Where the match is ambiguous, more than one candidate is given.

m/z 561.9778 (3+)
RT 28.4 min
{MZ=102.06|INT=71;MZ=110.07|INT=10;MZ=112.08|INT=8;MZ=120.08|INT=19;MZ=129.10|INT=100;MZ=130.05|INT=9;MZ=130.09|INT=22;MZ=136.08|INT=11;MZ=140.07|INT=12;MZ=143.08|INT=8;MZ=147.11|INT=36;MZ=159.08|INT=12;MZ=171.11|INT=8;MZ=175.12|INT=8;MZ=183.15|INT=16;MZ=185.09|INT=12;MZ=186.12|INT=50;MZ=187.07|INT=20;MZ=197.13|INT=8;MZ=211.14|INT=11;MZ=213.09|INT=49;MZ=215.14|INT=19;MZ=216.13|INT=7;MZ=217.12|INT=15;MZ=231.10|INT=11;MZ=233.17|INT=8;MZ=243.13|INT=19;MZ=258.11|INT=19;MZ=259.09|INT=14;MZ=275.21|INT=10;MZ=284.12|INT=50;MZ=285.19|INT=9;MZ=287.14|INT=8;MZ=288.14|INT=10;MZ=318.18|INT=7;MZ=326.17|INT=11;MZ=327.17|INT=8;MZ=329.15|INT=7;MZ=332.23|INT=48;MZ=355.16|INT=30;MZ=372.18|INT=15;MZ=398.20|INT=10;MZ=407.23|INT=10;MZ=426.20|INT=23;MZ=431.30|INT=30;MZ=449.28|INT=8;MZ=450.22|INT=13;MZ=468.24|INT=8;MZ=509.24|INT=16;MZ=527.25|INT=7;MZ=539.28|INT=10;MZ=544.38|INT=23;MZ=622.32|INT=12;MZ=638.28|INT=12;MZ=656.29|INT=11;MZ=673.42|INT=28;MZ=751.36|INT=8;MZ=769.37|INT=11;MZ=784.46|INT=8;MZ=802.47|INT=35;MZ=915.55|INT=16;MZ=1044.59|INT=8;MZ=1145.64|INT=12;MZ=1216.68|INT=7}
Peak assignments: 147.11: y1 +K; 802.47: y7; 915.55: y8 +L; 769.37: b6; 129.10: y1-H2O; 130.09: y1-NH3; 784.46: y7-H2O; 449.28: y8-H2O^2; 185.09: b2-H2O; 751.36: b6-H2O; 110.07: immonium H
Top candidate: TTLRC[Carbamidomethyl]HLTPVRMAK
Match probability: 0.60
Lower-ranked matches: nothing close
Observed mass: 1682.912 Da

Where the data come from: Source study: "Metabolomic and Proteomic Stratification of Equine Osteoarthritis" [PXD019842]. Sample organism: Equus caballus. Sample conditions: material: synovial fluid; extract: ProteoMiner depleted. Digestion: trypsin. The mass spectrometer was Q Exactive.